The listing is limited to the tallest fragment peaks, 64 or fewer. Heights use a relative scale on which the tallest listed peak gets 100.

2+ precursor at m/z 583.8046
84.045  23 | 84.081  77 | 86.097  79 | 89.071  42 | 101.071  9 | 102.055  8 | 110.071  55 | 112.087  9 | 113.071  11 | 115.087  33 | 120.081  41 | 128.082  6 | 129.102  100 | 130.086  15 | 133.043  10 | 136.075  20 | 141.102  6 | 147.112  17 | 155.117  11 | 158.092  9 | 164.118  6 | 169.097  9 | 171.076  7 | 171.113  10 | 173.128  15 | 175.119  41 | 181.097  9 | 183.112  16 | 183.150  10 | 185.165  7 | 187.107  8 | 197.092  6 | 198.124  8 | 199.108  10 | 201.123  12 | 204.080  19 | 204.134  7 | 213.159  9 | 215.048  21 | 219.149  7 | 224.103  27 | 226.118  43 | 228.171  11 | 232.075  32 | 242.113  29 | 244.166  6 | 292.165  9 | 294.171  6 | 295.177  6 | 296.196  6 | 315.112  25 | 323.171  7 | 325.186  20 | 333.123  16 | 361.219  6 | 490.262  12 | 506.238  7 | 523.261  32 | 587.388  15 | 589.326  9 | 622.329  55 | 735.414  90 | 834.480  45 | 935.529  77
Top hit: AC(+57.02)TVLVNSFR
Certainty: very strong
Modified residues: carbamidomethylation on C2
Mass error: +2.8 ppm
Matched intensity: 46%
Backbone bonds with an ion: 6 of 9
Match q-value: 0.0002
Residues the ladder does not order: A1-C2, N7-F9
Fragment ions:
84.045  23 none | 84.081  77 none | 86.097  79 Imm-L/I | 89.071  42 none | 101.071  9 none | 102.055  8 none | 110.071  55 none | 112.087  9 Imm-R-NH3 | 113.071  11 none | 115.087  33 none | 120.081  41 Imm-F | 128.082  6 none | 129.102  100 none | 130.086  15 none | 133.043  10 Imm-C(cam) | 136.075  20 none | 141.102  6 none | 147.112  17 none | 155.117  11 none | 158.092  9 y1-NH3 | 164.118  6 none | 169.097  9 none | 171.076  7 none | 171.113  10 none | 173.128  15 int TV-CO | 175.119  41 y1 | 181.097  9 none | 183.112  16 int TV-H2O | 183.150  10 none | 185.165  7 int VL-CO | 187.107  8 none | 197.092  6 none | 198.124  8 none | 199.108  10 none | 201.123  12 int TV | 204.080  19 a2 | 204.134  7 none | 213.159  9 int VL | 215.048  21 none | 219.149  7 none | 224.103  27 none | 226.118  43 none | 228.171  11 none | 232.075  32 b2 | 242.113  29 none | 244.166  6 none | 292.165  9 none | 294.171  6 none | 295.177  6 none | 296.196  6 none | 315.112  25 b3-H2O | 323.171  7 none | 325.186  20 none | 333.123  16 b3 | 361.219  6 none | 490.262  12 none | 506.238  7 y4-NH3 | 523.261  32 y4 | 587.388  15 none | 589.326  9 none | 622.329  55 y5 | 735.414  90 y6 | 834.480  45 y7 | 935.529  77 y8

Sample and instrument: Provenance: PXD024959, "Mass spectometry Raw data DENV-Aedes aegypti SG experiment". The study's record names Aedes aegypti and Dengue virus. Peptides were produced with trypsin as the protease.